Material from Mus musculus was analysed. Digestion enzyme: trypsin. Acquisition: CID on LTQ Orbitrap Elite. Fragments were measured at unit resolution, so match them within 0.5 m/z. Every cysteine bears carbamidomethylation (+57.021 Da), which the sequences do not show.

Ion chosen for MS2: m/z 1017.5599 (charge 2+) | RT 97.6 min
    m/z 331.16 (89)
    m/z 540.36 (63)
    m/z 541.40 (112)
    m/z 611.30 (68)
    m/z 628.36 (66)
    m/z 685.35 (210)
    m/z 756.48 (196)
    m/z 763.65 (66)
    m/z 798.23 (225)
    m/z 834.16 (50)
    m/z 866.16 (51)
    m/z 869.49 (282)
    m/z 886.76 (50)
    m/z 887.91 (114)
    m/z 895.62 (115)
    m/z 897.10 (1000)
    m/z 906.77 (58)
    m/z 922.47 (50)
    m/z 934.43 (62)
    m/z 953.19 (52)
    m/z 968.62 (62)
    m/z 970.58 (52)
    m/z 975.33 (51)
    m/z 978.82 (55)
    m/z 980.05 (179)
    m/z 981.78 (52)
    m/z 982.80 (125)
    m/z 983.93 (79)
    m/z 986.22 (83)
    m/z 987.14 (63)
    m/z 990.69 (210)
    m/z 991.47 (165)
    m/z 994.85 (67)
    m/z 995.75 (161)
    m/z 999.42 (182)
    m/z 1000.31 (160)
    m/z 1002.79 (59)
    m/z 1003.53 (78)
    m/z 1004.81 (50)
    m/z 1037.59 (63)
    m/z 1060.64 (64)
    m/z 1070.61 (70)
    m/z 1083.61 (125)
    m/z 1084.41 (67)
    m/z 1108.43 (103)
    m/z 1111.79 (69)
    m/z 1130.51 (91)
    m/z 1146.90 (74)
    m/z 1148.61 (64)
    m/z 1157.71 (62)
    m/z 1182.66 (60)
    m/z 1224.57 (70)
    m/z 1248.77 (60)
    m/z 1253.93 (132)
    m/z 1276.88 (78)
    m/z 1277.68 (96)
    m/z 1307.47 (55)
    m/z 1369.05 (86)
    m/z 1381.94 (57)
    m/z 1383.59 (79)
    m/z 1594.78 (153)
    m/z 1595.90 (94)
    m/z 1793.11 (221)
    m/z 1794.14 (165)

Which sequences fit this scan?
QIPTPEDAVTILAGSPLSPK (very strong, 99%)

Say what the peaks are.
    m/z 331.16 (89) y3
    m/z 540.36 (63) unknown
    m/z 541.40 (112) y5
    m/z 611.30 (68) y6-NH3
    m/z 628.36 (66) y6
    m/z 685.35 (210) y7
    m/z 756.48 (196) y8
    m/z 763.65 (66) unknown
    m/z 798.23 (225) y16²⁺
    m/z 834.16 (50) unknown
    m/z 866.16 (51) unknown
    m/z 869.49 (282) y9
    m/z 886.76 (50) unknown
    m/z 887.91 (114) unknown
    m/z 895.62 (115) unknown
    m/z 897.10 (1000) y18²⁺
    m/z 906.77 (58) unknown
    m/z 922.47 (50) unknown
    m/z 934.43 (62) b9-NH3
    m/z 953.19 (52) unknown
    m/z 968.62 (62) unknown
    m/z 970.58 (52) unknown
    m/z 975.33 (51) unknown
    m/z 978.82 (55) unknown
    m/z 980.05 (179) unknown
    m/z 981.78 (52) unknown
    m/z 982.80 (125) y10
    m/z 983.93 (79) y10 iso1
    m/z 986.22 (83) unknown
    m/z 987.14 (63) unknown
    m/z 990.69 (210) unknown
    m/z 991.47 (165) unknown
    m/z 994.85 (67) unknown
    m/z 995.75 (161) unknown
    m/z 999.42 (182) unknown
    m/z 1000.31 (160) unknown
    m/z 1002.79 (59) unknown
    m/z 1003.53 (78) unknown
    m/z 1004.81 (50) unknown
    m/z 1037.59 (63) unknown
    m/z 1060.64 (64) unknown
    m/z 1070.61 (70) unknown
    m/z 1083.61 (125) y11
    m/z 1084.41 (67) unknown
    m/z 1108.43 (103) unknown
    m/z 1111.79 (69) unknown
    m/z 1130.51 (91) unknown
    m/z 1146.90 (74) unknown
    m/z 1148.61 (64) b11-NH3
    m/z 1157.71 (62) unknown
    m/z 1182.66 (60) y12
    m/z 1224.57 (70) unknown
    m/z 1248.77 (60) unknown
    m/z 1253.93 (132) y13
    m/z 1276.88 (78) unknown
    m/z 1277.68 (96) unknown
    m/z 1307.47 (55) unknown
    m/z 1369.05 (86) y14
    m/z 1381.94 (57) unknown
    m/z 1383.59 (79) unknown
    m/z 1594.78 (153) y16
    m/z 1595.90 (94) y16 iso1
    m/z 1793.11 (221) y18
    m/z 1794.14 (165) y18 iso1